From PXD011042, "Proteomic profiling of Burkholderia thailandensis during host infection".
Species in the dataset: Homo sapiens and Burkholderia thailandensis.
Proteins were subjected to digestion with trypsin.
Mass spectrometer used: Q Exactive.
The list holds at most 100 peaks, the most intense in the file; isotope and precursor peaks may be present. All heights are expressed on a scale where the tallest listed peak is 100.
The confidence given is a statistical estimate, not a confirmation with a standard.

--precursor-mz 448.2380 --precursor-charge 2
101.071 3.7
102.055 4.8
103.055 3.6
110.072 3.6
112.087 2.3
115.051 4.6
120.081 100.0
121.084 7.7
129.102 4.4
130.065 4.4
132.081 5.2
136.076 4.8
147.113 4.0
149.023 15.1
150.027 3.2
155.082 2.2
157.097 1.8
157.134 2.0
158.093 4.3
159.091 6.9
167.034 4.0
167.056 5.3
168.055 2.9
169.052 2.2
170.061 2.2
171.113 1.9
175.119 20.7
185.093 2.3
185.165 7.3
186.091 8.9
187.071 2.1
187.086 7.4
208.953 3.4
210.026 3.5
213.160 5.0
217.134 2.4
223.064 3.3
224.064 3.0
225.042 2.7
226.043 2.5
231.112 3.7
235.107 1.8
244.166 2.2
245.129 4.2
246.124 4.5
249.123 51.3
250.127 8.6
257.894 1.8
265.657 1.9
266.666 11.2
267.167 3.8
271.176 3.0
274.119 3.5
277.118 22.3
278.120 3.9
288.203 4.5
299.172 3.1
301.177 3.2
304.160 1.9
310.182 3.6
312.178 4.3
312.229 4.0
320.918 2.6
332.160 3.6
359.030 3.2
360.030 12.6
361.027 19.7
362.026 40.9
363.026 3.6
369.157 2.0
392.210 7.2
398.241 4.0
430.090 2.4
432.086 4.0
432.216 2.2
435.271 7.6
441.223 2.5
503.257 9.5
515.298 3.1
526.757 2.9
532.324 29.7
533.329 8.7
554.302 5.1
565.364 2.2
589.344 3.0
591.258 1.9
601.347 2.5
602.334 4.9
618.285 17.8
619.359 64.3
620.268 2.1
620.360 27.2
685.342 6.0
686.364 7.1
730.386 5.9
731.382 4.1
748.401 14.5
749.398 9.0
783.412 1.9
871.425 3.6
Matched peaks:
175.119	y1+ +R
288.203	y2+ +L
435.271	y3+ +F
532.324	y4+ +P
266.666	y4++
619.359	y5+ +S
310.182	y5++
748.401	y6+ +E
277.118	b2+ +FE
158.093	y1-NH3+
271.176	y2-NH3+
515.298	y4-NH3+
601.347	y5-H2O+
602.334	y5-NH3+
301.177	y5-H2O++
730.386	y6-H2O+
249.123	a2+
157.097	int. SP-CO
185.093	int. SP
217.134	int. PF-CO
245.129	int. PF
332.160	int. SPF
102.055	immonium E
112.087	immonium R-NH3
120.081	immonium F
121.084	immonium F isotope
250.127	a2+ isotope
267.167	y4++ isotope
278.120	b2+ isotope
533.329	y4+ isotope
620.360	y5+ isotope
749.398	y6+ isotope
Proposed peptide: FESPFLR
Est. probability: 99%
Other possibilities: nothing close
Mods: none
Chemical formula: C43H62N10O11
Theoretical neutral mass: 894.4600 Da
Precursor mass error: +1.7 ppm
Matched intensity: 57%
Protein's organism: Burkholderia thailandensis
Observed mass: 894.461 Da